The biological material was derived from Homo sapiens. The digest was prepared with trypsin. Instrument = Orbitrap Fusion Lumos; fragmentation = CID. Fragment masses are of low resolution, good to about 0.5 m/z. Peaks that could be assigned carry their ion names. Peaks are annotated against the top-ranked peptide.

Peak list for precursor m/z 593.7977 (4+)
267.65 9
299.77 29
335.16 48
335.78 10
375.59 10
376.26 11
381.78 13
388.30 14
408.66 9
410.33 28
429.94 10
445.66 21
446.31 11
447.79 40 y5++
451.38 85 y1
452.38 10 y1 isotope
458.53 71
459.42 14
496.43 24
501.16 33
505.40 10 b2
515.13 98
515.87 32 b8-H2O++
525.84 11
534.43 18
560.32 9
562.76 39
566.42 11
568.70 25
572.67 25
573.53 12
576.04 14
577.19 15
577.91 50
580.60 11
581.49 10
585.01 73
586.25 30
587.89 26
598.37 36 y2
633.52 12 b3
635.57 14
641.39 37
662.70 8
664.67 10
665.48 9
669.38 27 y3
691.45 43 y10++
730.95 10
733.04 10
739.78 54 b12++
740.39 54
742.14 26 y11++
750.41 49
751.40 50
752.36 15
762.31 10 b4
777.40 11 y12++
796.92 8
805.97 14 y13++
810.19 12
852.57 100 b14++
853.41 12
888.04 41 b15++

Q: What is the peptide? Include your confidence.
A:
* (+304.21)-SLQEGATGGHSC(+45.99)PQAM(+15.99)K(+304.21) [99%]

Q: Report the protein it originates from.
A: ALK tyrosine kinase receptor (ALK, Q9UM73), residues 895 to 911.